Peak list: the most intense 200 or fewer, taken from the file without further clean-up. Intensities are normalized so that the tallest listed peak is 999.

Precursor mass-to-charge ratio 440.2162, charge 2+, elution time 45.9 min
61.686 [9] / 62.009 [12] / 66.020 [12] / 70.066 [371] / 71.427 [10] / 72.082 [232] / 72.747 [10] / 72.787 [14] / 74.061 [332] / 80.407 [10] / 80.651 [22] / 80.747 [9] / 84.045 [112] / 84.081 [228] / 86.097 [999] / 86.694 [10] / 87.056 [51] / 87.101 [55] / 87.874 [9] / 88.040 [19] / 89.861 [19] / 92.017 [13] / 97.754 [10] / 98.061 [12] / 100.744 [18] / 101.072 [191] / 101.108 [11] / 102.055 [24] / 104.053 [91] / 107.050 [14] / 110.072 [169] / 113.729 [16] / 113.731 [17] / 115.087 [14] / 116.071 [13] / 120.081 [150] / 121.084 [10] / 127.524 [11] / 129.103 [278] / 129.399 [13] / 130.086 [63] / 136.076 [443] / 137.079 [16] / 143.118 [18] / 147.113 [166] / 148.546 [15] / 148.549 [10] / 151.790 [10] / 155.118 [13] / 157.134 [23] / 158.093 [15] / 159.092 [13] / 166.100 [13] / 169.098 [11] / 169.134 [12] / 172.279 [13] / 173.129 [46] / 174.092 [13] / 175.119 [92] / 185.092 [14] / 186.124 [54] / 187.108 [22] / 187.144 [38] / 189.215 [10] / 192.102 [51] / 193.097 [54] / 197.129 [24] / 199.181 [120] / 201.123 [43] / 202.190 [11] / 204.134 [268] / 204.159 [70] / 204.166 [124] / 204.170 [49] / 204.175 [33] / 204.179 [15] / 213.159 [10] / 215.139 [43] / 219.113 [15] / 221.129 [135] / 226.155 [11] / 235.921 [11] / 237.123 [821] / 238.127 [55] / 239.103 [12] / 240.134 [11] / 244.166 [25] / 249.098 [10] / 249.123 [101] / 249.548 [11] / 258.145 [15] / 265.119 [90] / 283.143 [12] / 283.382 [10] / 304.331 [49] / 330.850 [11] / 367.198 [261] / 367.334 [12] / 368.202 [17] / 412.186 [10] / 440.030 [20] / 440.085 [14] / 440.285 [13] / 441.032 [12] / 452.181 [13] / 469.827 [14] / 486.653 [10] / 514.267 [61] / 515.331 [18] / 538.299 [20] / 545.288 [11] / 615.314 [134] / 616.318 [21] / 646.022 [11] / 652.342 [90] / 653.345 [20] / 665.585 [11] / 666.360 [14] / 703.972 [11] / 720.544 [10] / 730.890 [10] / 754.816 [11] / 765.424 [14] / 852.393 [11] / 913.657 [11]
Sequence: TYTFYGK [0.98]
PTMs: none | Intensity explained: 45% | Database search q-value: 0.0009 | Neutral mass: 878.418 Da | Order not shown by the fragments: T1-Y2
Peak labels: y1 = 147.113; y2 = 204.134; y3 = 367.198; y4 = 514.267; y5 = 615.314; b2 = 265.119; y1-H2O = 129.103; y1-NH3 = 130.086; y2-H2O = 186.124; y2-NH3 = 187.108; y4-NH3++ = 249.123; a1 = 74.061; a2 = 237.123; int. YTF = 412.186; Imm-K-NH3 = 84.081; Imm-K = 101.108; Imm-F = 120.081; Imm-Y = 136.076; Imm-F M+1 = 121.084; Imm-Y M+1 = 137.079; a2 M+1 = 238.127; y3 M+1 = 368.202; y5 M+1 = 616.318

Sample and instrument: The proteins underwent trypsin digestion. The instrument was Q Exactive.